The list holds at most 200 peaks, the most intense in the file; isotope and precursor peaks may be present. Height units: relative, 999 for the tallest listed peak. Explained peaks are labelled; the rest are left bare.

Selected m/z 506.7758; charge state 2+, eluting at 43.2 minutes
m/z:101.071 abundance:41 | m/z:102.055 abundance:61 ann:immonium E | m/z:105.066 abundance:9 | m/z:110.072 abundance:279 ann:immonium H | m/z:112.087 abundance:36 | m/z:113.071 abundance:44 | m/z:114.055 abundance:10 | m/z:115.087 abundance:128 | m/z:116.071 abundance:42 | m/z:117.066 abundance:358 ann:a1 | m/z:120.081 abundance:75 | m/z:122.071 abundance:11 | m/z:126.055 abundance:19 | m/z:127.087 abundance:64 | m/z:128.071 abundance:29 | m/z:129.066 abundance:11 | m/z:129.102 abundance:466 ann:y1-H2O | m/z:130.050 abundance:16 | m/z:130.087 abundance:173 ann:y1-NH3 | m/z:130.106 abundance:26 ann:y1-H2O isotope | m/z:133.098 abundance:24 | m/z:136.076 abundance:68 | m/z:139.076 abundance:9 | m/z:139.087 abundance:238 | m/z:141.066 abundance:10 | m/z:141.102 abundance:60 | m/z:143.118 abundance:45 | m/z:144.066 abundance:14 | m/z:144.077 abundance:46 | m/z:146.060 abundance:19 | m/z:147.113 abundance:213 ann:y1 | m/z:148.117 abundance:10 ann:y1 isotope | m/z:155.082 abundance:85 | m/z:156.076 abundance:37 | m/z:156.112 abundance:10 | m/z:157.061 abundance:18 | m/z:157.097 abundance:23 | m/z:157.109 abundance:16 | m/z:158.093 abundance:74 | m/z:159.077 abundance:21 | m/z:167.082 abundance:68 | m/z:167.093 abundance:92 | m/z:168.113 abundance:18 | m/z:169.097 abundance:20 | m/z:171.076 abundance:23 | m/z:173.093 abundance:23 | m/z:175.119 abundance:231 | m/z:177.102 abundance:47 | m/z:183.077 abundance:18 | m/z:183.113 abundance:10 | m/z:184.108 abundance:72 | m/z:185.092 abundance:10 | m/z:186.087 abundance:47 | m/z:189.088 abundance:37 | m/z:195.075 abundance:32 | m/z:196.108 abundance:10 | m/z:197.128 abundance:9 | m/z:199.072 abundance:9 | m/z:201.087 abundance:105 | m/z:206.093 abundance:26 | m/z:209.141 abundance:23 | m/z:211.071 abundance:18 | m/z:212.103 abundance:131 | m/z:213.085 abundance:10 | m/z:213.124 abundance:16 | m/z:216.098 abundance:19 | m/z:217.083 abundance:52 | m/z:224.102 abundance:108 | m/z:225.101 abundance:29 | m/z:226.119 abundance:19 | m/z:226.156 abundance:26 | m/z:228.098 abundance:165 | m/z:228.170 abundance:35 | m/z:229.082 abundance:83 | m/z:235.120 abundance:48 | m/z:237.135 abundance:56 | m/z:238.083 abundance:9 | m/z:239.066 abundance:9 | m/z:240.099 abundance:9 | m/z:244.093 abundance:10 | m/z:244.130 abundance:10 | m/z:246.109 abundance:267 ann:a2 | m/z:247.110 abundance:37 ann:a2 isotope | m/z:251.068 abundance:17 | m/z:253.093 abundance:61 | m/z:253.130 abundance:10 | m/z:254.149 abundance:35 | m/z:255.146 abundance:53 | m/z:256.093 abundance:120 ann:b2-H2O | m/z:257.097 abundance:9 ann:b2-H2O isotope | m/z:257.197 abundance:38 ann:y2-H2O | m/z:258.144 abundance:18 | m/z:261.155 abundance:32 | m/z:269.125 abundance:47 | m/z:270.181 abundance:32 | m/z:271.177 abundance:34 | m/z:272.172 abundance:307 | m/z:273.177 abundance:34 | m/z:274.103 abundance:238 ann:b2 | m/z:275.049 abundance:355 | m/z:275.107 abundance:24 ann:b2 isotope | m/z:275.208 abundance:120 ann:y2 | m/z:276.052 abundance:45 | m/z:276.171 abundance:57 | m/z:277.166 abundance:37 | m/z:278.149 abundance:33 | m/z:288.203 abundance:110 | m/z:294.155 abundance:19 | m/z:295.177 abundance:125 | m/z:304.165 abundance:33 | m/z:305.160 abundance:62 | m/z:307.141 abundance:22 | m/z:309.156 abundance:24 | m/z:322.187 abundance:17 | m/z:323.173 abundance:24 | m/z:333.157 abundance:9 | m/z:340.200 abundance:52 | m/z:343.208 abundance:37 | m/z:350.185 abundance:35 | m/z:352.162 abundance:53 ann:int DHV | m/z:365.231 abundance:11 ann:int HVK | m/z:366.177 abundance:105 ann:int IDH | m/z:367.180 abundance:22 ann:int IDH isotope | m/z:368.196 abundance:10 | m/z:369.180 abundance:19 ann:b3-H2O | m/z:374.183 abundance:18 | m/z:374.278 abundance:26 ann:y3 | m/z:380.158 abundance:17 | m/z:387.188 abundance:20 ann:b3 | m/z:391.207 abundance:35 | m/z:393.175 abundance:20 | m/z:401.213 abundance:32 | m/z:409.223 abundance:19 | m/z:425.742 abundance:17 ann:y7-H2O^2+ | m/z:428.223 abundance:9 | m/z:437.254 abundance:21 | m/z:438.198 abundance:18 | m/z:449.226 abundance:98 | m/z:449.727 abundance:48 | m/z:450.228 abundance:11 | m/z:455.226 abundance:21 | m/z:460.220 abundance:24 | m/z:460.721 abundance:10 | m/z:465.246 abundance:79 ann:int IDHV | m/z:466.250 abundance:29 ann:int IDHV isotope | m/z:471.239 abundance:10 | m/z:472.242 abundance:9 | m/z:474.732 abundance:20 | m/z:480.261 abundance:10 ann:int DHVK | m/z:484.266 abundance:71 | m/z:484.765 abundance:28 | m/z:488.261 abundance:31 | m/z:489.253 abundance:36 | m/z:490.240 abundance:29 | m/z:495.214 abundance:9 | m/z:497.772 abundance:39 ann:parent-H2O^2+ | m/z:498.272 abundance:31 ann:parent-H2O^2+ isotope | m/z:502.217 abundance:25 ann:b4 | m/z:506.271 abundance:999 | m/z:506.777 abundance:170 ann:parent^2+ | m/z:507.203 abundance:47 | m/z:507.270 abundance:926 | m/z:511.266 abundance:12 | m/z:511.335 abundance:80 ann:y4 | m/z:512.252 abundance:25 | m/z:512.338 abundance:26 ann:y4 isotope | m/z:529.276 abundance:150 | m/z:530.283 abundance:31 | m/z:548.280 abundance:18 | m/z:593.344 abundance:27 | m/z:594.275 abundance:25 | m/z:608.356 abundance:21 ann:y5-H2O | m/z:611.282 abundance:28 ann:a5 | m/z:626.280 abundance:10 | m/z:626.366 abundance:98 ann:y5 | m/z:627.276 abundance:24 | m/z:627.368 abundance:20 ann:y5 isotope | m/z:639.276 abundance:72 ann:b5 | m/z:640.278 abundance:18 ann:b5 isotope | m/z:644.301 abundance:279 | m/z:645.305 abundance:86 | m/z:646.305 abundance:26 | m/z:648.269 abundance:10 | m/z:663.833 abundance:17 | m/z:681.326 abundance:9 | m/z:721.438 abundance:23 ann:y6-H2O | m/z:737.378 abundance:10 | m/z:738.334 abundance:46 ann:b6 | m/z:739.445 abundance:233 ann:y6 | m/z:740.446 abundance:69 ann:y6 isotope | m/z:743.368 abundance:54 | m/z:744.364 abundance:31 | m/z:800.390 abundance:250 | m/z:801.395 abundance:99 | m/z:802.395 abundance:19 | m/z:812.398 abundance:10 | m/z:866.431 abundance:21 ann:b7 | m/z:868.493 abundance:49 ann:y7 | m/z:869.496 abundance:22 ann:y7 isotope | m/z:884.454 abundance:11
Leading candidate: [+57.0215]-SEIDHVKK, probability 85%
Mods: carbamidomethylation on the N-terminus
Chemical formula: C43H73N13O15
Calculated mass: 1011.5349 Da
Mass error: +2.1 ppm
Matched intensity: 31%
Bond coverage: 7 of 7
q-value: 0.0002
Order not fixed by the main ion series: none

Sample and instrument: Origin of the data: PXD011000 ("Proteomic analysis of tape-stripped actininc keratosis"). The origin of the sample is Homo sapiens. Sample conditions: material: skin stratum corneum (tape strip); clinical group: actinic keratosis lesion. Peptides were produced with trypsin as the protease. The fragmentation method was HCD, and the measurements were made on Q Exactive.